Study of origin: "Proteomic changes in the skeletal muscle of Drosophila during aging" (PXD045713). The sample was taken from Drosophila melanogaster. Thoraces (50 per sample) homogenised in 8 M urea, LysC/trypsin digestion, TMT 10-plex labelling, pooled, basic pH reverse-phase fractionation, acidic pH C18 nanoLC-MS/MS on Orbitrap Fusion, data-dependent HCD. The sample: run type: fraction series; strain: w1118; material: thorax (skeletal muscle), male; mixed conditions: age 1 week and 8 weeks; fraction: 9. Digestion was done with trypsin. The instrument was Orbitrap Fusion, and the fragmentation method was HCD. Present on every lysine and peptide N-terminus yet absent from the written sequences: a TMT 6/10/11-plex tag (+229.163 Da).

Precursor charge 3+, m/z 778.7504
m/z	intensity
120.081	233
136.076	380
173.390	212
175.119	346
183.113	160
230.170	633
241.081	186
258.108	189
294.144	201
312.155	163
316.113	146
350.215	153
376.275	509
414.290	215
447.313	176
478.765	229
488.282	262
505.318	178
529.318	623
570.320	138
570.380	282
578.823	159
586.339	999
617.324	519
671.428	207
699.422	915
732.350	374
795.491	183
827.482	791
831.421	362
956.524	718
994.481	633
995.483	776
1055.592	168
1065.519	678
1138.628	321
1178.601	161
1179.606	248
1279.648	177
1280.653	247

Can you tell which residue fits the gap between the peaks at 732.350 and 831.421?
With a residue mass of 99.068, valine (V) matches the gap of 99.071.

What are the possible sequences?
ALDGIQEVTLAYVDEAIER (99%)

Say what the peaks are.
* 136.076 = immonium Y
* 175.119 = y1
* 230.170 = whole tag
* 258.108 = internal QE
* 316.113 = internal DEA
* 414.290 = b2
* 488.282 = y4
* 529.318 = b3
* 586.339 = b4
* 617.324 = y5
* 671.428 = a5
* 699.422 = b5
* 732.350 = y6
* 827.482 = b6
* 831.421 = y7
* 956.524 = b7
* 994.481 = y8
* 995.483 = y8 isotope
* 1055.592 = b8
* 1065.519 = y9
* 1138.628 = b9-H2O
* 1178.601 = y10
* 1279.648 = y11
* 1280.653 = y11 isotope

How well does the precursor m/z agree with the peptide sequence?
By calculation the m/z is 778.7512, which means an error of -1.0 ppm.

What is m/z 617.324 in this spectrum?
m/z 617.324 is due to y5, that is, the last 5 residues (EAIER), charge 1+.

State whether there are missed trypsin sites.
There are none.